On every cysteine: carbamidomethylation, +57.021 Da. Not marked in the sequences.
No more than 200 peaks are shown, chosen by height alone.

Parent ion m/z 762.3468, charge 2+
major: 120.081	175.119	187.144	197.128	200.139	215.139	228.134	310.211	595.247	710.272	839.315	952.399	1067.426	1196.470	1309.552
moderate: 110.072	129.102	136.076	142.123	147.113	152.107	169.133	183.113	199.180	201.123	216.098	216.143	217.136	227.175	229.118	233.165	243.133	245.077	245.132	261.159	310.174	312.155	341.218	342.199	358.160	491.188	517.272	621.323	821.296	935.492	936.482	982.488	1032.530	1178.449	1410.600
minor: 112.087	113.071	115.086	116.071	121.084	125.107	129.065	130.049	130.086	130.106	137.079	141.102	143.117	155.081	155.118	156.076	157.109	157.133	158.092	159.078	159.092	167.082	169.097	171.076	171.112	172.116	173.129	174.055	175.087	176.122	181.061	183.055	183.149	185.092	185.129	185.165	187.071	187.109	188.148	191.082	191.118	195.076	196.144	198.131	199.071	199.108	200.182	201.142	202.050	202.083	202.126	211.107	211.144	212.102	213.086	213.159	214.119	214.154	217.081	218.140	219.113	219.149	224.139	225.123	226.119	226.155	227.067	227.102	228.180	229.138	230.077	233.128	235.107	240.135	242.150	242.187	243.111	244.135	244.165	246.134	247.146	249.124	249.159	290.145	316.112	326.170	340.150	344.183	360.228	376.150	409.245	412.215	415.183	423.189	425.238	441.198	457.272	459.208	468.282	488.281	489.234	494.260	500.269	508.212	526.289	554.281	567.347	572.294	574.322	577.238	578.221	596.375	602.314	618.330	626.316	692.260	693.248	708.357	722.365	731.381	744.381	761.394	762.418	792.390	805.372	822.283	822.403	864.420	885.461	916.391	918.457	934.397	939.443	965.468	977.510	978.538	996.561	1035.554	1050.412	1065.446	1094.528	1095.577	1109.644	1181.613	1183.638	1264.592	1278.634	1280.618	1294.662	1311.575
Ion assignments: 175.119 (y1), 290.145 (y2), 508.212 (y3), 595.247 (y4), 710.272 (y5), 839.315 (y6), 952.399 (y7), 1067.426 (y8), 1196.470 (y9), 1309.552 (y10), 1410.600 (y11), 215.139 (b2), 572.294 (b5), 157.109 (y1-H2O), 158.092 (y1-NH3), 491.188 (y3-NH3), 577.238 (y4-H2O), 578.221 (y4-NH3), 692.260 (y5-H2O), 693.248 (y5-NH3), 822.283 (y6-NH3), 934.397 (y7-H2O), 1178.449 (y9-H2O), 197.128 (b2-H2O), 310.211 (b3-H2O), 554.281 (b5-H2O), 187.144 (a2), 201.123 (internal DL-CO), 217.081 (internal ED-CO), 225.123 (internal LE-H2O), 227.067 (internal ED-H2O), 229.118 (internal DL), 243.133 (internal LE), 245.077 (internal ED), 326.170 (internal TLE-H2O), 340.150 (internal LED-H2O), 344.183 (internal TLE), 358.160 (internal LED), 459.208 (internal TLED), 112.087 (immonium R-NH3), 159.092 (immonium W), 176.122 (y1 isotope), 188.148 (a2 isotope), 198.131 (b2-H2O isotope), 216.143 (b2 isotope), 244.135 (internal LE isotope)
Candidate sequences:
#1 LTLEDLEDSW(diox)DR (high)
Theoretical neutral mass: 1522.6787 Da | Precursor mass error: +0.2 ppm | Backbone bonds with an ion: 11 of 11 | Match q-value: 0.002 | Order not fixed by the main ion series: none

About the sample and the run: The study's record names Spodoptera frugiperda and Trichoplusia ni. Sample conditions: strain: Sf21; material: cells; extract: tryptic peptides, high pH reversed-phase prefractionated; method: MaxQuant Andromeda peak list, HCD FTMS. Protease: trypsin. Note that fragments of known charge are reported as if singly charged.